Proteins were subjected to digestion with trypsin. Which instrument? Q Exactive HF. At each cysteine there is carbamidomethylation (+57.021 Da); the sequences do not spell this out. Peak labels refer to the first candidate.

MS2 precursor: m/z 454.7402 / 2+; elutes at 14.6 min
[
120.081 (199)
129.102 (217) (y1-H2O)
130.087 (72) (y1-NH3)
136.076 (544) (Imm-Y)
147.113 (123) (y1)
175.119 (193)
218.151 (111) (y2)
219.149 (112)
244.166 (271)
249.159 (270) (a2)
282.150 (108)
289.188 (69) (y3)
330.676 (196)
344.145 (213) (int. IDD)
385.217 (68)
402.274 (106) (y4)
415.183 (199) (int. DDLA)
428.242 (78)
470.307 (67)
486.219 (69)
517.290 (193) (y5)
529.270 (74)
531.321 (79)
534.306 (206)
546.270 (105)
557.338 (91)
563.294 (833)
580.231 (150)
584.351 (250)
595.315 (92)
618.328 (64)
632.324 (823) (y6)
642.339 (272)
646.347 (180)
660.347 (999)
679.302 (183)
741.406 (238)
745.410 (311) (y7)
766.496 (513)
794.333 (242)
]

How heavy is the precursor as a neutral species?
Using (m/z − 1.00728) × 2, the mass is 907.466 Da.

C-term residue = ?
Lysine (K)

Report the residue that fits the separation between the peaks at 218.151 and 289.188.
The step is 71.037; alanine (A) has residue mass 71.037 and matches it.

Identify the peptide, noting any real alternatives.
YIDDLAAK
Est. probability: 99%